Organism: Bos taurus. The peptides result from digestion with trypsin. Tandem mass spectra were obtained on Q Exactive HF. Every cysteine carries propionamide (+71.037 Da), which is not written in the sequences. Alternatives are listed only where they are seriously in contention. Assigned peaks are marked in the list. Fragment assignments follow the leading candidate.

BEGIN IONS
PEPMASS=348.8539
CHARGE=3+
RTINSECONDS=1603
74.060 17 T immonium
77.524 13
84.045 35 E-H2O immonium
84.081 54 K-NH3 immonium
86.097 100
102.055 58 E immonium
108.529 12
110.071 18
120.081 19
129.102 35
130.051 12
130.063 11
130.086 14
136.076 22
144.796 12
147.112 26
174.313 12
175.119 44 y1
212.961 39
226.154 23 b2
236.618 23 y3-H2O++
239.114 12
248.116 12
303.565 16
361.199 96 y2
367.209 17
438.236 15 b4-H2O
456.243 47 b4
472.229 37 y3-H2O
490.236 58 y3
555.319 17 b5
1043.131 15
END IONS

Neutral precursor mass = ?
The value is 1043.540 Da, the product of (m/z − 1.00728) and 3.

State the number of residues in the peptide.
8 residues.

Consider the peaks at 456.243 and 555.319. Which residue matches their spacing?
Observed 99.076, residue mass 99.068, matched to valine (V).

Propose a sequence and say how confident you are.
KPTEVEWR (prob. 0.99)

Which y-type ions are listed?
y1, y2 and y3.

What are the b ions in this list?
b2, b4 and b5.

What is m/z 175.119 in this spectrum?
What appears at m/z 175.119 is y1, namely the last residue (R), charge 1+.